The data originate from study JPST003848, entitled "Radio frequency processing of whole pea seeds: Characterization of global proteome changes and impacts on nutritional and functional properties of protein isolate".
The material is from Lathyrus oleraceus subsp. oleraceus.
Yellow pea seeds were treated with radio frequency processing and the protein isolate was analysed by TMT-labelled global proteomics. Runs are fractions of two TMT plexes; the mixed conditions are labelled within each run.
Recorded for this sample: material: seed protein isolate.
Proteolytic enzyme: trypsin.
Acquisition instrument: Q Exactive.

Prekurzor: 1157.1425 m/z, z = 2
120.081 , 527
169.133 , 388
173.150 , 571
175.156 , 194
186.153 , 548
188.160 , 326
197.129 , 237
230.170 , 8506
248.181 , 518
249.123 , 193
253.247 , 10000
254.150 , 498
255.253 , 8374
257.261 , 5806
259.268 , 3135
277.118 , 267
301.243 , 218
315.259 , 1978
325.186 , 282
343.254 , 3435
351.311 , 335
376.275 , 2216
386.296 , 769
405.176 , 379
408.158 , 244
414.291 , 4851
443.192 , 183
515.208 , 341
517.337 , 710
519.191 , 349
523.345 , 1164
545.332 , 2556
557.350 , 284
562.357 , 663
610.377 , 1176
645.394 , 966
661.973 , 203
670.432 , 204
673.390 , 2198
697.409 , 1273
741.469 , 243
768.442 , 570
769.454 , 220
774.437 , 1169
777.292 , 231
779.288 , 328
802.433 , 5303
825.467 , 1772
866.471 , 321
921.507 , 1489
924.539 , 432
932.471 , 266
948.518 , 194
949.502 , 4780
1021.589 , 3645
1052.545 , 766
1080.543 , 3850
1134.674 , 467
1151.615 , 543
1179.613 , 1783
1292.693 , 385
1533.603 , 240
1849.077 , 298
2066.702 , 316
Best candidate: (tmt)-LAMQEFMVLPVGASSFK(tmt) (prob. 99%)
Mods: a TMT 6/10/11-plex tag on the N-terminus and a TMT 6/10/11-plex tag on K17
Chemical formula: C101[13C]8H175N21[15N]2O27S2
Mass error: +1.1 ppm
Explained intensity: 64%
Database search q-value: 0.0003
Protein: phosphopyruvate hydratase (KIW84_031434, A0A9D4XT24)
Residues: 168-184
Neutral mass: 2312.270 Da
Fragment matches:
  376.275 y1
  523.345 y2
  610.377 y3
  697.409 y4
  768.442 y5
  825.467 y6
  924.539 y7
  1021.589 y8
  1134.674 y9
  343.254 b1
  414.291 b2
  545.332 b3
  673.390 b4
  802.433 b5
  949.502 b6
  1080.543 b7
  1179.613 b8
  1292.693 b9
  932.471 b6-NH3
  315.259 a1
  386.296 a2
  517.337 a3
  645.394 a4
  774.437 a5
  921.507 a6
  1052.545 a7
  1151.615 a8
  169.133 internal PV-CO
  197.129 internal PV
  249.123 internal EF-CO
  254.150 internal PVG
  277.118 internal EF
  325.186 internal PVGA
  405.176 internal QEF
  408.158 internal EFM
  120.081 immonium F
  230.170 cleaved tag